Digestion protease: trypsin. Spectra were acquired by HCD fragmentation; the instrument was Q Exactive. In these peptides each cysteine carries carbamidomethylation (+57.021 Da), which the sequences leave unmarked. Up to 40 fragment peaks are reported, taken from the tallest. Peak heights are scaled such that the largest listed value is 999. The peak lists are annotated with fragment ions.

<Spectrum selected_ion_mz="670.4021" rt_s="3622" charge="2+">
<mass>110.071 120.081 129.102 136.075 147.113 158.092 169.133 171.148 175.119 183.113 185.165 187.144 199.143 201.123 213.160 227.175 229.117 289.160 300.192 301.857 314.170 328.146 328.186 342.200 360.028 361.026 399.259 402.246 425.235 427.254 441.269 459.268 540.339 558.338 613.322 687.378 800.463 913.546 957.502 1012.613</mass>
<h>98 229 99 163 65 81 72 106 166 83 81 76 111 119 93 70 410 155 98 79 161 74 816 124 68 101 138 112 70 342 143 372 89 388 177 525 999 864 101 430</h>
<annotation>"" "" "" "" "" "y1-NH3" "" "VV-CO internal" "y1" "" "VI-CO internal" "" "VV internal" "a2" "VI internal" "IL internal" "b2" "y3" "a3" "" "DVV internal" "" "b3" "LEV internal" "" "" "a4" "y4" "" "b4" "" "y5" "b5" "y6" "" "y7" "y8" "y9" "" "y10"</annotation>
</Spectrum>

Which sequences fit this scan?
LDVVILEVGLGGR (prob. 0.99)

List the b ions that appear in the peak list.
b2, b3, b4 and b5.

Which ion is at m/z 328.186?
The ion b3 accounts for m/z 328.186: the first 3 residues (LDV), charge 1+.

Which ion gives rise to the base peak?
The signal at m/z 800.463 corresponds to y8, namely the last 8 residues (LEVGLGGR), charge 1+.